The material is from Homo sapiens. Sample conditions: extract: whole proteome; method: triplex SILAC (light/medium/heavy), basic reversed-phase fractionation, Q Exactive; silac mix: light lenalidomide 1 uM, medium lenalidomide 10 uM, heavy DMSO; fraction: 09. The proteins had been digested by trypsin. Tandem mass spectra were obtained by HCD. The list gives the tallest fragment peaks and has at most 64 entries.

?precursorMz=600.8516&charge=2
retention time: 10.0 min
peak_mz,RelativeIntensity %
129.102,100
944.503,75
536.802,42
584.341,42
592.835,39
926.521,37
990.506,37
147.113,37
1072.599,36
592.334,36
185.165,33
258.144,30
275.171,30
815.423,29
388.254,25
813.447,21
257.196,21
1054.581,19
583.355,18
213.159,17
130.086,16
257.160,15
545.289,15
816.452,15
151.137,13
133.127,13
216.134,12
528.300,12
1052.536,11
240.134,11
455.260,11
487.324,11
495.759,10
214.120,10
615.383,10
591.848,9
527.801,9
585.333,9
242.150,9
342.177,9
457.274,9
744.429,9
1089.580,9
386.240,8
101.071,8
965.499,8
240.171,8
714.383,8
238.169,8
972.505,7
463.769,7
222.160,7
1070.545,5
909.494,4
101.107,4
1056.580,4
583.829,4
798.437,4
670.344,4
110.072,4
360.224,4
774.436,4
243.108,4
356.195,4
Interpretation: KKEAEQVLQK
Assignment confidence: 99%
Mods: none; Elemental formula: C52H93N15O17; Theoretical neutral mass: 1199.6874 Da; Mass error: +1.0 ppm; Share of listed intensity explained: 70%; Bonds covered: 9 of 9; From protein: Non-structural maintenance of chromosomes element 1 homolog (NSMCE1, Q8WV22); Protein's organism: Homo sapiens
Marked peaks:
m/z 101.07: immonium Q
m/z 101.11: a1
m/z 129.10: y1-H2O
m/z 130.09: y1-NH3
m/z 147.11: y1
m/z 185.17: internal-VL-CO
m/z 213.16: internal-VL
m/z 240.17: b2-NH3
m/z 242.15: internal-LQ
m/z 257.16: y2-H2O
m/z 257.20: b2
m/z 258.14: y2-NH3
m/z 275.17: y2
m/z 386.24: b3
m/z 388.25: y3
m/z 455.26: b8-NH3²⁺
m/z 457.27: b4
m/z 463.77: b8²⁺
m/z 487.32: y4
m/z 527.80: b9²⁺
m/z 528.30: b9²⁺+i
m/z 536.80: y9²⁺
m/z 591.85: precursor-H2O²⁺
m/z 592.33: precursor-NH3²⁺
m/z 592.84: precursor-NH3²⁺+i
m/z 615.38: y5
m/z 714.38: b6
m/z 744.43: y6
m/z 798.44: y7-NH3
m/z 813.45: b7
m/z 909.49: b8-NH3
m/z 926.52: b8
m/z 944.50: y8
m/z 1054.58: b9
m/z 1072.60: y9